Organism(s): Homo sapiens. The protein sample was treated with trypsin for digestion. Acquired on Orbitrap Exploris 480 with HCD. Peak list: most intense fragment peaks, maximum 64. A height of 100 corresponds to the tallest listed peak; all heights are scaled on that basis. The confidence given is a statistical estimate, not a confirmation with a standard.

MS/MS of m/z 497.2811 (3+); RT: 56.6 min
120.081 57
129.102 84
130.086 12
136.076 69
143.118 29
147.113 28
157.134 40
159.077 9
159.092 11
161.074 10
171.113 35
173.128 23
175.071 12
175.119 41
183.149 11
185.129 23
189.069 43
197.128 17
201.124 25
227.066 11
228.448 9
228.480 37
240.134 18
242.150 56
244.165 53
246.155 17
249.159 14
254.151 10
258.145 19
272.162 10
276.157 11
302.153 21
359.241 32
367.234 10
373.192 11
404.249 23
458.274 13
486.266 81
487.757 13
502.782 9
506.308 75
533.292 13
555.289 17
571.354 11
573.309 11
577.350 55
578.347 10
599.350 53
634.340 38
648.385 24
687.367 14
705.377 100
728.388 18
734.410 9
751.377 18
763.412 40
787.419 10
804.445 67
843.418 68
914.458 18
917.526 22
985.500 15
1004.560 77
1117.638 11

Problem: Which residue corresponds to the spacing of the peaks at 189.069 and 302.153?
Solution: The match is leucine or isoleucine (L/I): gap 113.084, residue mass 113.084.

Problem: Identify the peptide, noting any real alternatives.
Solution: MGLAISLVATEKEK, 99%

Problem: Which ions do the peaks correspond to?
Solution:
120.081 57 n/a
129.102 84 y1-H2O
130.086 12 y1-NH3
136.076 69 n/a
143.118 29 n/a
147.113 28 y1
157.134 40 n/a
159.077 9 n/a
159.092 11 n/a
161.074 10 a2
171.113 35 n/a
173.128 23 n/a
175.071 12 n/a
175.119 41 n/a
183.149 11 n/a
185.129 23 n/a
189.069 43 b2
197.128 17 n/a
201.124 25 n/a
227.066 11 n/a
228.448 9 n/a
228.480 37 n/a
240.134 18 n/a
242.150 56 internal GLA
244.165 53 n/a
246.155 17 n/a
249.159 14 n/a
254.151 10 internal AIS-H2O
258.145 19 y2-H2O
272.162 10 internal AIS
276.157 11 y2
302.153 21 b3
359.241 32 n/a
367.234 10 n/a
373.192 11 b4
404.249 23 y3
458.274 13 n/a
486.266 81 n/a
487.757 13 n/a
502.782 9 y9²⁺
506.308 75 n/a
533.292 13 y4
555.289 17 b6-H2O
571.354 11 n/a
573.309 11 b6
577.350 55 n/a
578.347 10 n/a
599.350 53 n/a
634.340 38 y5
648.385 24 n/a
687.367 14 y6-H2O
705.377 100 y6
728.388 18 n/a
734.410 9 n/a
751.377 18 n/a
763.412 40 n/a
787.419 10 y7-NH3
804.445 67 y7
843.418 68 n/a
914.458 18 n/a
917.526 22 y8
985.500 15 n/a
1004.560 77 y9
1117.638 11 y10

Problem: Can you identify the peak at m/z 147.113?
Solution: The signal at m/z 147.113 is annotated y1: the last residue (K), charge 1+.

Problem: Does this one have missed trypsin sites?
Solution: The missed-cleavage count is 1, with no cut after K12.